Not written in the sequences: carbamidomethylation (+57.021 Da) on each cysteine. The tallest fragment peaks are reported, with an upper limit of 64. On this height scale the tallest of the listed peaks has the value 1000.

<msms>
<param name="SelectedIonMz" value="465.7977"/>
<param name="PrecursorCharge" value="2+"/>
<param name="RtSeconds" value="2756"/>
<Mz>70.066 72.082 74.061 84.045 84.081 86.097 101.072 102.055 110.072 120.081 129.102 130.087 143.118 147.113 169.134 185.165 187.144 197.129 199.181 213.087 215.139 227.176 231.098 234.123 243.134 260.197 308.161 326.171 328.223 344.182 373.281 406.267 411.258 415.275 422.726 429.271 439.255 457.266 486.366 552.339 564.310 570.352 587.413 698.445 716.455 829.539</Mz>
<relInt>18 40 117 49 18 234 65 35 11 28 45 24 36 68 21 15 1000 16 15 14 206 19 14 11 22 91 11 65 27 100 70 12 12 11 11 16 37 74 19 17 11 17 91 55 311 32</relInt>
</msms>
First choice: TLETILLK (99%)
Molecular formula: C43H79N9O13; Calculated mass: 929.5797 Da; Mass error: +1.2 ppm; Bonds covered: 7 of 7; Protein match: 7-carboxy-7-deazaguanine synthase (queE, A0A6L9JRV8); Species: Photorhabdus laumondii; Residues whose order the peaks leave open: none
Explained peaks:
74.061  a1+
84.045  Imm-E-H2O
84.081  Imm-K-NH3
86.097  Imm-L/I
102.055  Imm-E
129.102  y1-H2O+
130.087  y1-NH3+
147.113  y1+
187.144  a2+
197.129  b2-H2O+
199.181  internal IL-CO
213.087  internal ET-H2O
215.139  b2+
227.176  internal IL
231.098  internal ET
243.134  internal LE
260.197  y2+
326.171  b3-H2O+
328.223  internal TIL
344.182  b3+
373.281  y3+
406.267  y7-H2O++
415.275  y7++
457.266  internal LETI
486.366  y4+
587.413  y5+
698.445  y6-H2O+
716.455  y6+
829.539  y7+

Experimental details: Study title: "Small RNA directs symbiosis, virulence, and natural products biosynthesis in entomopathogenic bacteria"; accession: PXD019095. The biological material was derived from Photorhabdus laumondii. The enzyme used for digestion was trypsin. What were the spectra measured on? Q Exactive.